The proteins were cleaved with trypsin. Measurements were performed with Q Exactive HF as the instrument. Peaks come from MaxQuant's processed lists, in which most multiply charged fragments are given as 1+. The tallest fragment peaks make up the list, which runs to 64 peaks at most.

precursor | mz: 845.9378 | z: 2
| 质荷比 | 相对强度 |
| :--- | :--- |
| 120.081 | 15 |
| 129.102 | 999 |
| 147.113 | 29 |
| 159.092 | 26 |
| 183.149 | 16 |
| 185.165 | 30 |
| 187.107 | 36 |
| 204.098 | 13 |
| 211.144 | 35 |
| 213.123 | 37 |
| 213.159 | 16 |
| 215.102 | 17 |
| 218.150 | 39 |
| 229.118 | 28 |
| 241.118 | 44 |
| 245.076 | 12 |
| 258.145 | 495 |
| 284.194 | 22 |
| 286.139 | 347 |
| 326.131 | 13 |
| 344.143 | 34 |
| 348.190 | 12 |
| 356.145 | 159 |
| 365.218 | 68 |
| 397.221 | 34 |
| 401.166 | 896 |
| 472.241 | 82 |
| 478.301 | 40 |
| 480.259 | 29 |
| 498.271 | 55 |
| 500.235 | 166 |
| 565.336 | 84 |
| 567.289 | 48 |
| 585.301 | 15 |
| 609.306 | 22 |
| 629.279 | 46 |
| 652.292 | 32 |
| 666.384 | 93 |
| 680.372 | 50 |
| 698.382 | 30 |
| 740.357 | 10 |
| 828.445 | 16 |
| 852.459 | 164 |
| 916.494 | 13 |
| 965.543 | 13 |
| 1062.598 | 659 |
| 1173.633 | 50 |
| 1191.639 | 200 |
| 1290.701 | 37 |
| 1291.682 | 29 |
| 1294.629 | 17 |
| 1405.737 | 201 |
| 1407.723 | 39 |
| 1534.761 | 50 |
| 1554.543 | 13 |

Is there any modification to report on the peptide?
Yes. Present: carbamidomethylation on the N-terminus.

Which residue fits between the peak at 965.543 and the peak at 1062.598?
The spacing of 97.055 matches proline (P), whose residue mass is 97.053.

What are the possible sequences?
(cam)-VEDVEPIWTSLFAK
Probability: 85%

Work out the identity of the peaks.
120.081 immonium F | 129.102 a1 | 147.113 y1 | 159.092 immonium W | 183.149 int PI-CO | 187.107 int DV-CO | 211.144 int PI | 215.102 int DV | 218.150 y2 | 229.118 int VE | 245.076 int ED | 258.145 a2 | 286.139 b2 | 326.131 int EDV-H2O | 344.143 int EDV | 348.190 y3-NH3 | 365.218 y3 | 397.221 int PIW | 401.166 b3 | 472.241 a4 | 478.301 y4 | 498.271 int PIWT | 500.235 b4 | 565.336 y5 | 585.301 int PIWTS | 629.279 b5 | 666.384 y6 | 698.382 int PIWTSL | 852.459 y7 | 965.543 y8 | 1062.598 y9 | 1173.633 y10-H2O | 1191.639 y10 | 1290.701 y11 | 1405.737 y12 | 1534.761 y13

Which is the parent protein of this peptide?
Large ribosomal subunit protein P1 (BJF96_g2626, A0A2J8FS10), residues 36 to 49.

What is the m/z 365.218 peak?
The peak at m/z 365.218 is y3: the last 3 residues (FAK), charge 1+.